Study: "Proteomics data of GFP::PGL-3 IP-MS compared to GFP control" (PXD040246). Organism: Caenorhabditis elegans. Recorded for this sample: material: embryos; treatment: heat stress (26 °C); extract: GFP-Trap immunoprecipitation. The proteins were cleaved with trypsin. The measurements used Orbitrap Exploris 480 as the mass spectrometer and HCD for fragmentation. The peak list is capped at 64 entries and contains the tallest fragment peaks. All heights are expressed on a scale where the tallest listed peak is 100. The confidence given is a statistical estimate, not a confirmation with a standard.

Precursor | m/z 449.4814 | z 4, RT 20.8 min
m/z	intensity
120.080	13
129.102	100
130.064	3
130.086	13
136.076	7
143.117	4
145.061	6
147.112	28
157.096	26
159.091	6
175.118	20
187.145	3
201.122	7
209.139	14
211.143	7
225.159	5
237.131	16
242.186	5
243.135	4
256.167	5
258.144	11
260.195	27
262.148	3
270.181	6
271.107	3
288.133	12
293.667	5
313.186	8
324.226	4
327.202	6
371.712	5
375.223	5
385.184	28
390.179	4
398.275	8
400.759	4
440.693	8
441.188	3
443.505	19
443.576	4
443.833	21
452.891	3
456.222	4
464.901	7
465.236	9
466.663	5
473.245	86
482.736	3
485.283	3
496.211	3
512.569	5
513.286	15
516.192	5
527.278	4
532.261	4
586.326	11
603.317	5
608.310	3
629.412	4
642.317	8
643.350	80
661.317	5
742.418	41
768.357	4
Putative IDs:
  HVFEEHGKVEEVDIK, 99%
Calculated monoisotopic mass: 1793.8948 Da; Matched intensity: 31%; Backbone bonds with an ion: 8 of 14; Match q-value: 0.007
Fragment annotation:
120.080 imm(F)
129.102 y1-H2O
130.086 y1-NH3
147.112 y1
209.139 a2
237.131 b2
242.186 y2-H2O
260.195 y2
375.223 y3
390.179 b6++
482.736 b8++
512.569 b13+++
532.261 b9++
661.317 b11++
768.357 b13++